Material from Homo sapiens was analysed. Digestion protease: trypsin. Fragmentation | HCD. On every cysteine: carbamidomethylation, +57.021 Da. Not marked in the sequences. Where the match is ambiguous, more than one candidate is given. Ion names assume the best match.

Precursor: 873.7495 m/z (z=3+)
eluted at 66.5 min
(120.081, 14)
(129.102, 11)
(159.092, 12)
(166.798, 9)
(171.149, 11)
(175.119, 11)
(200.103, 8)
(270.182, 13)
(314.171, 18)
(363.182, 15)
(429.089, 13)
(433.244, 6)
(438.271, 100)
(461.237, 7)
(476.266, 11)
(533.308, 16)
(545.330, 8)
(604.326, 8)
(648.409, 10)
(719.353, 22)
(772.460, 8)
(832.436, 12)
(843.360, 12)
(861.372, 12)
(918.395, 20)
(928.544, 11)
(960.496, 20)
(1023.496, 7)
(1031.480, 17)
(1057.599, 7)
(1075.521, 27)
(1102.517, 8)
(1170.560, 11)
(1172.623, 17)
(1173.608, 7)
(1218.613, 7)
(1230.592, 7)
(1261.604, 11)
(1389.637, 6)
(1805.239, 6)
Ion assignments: 175.119 -> y1+, 363.182 -> y3+, 476.266 -> y4+, 604.326 -> y5+, 719.353 -> y6+, 832.436 -> y7+, 960.496 -> y8+, 1075.521 -> y9+, 1261.604 -> y10+, 861.372 -> b7+, 918.395 -> b8+, 1031.480 -> b9+, 1102.517 -> b10+, 843.360 -> b7-H2O+, 200.103 -> int(AQ), 270.182 -> int(VGL), 159.092 -> imm W
First choice: [+43.0058]-YTEHSTVGLAQQWDQLDQLGMR (prob. 99%)
PTMs: carbamylation on the N-terminus | Theoretical neutral mass: 2618.2183 Da | Mass error: +3.2 ppm | Cleavages seen: 13 of 21 | Source protein: Spectrin alpha chain, non-erythrocytic 1 (SPTAN1, Q13813) | Residues: 2282-2303 | Protein's organism: Homo sapiens | Precursor neutral mass: 2618.227 Da | Order not fixed by the main ion series: Y1-V7, G20-M21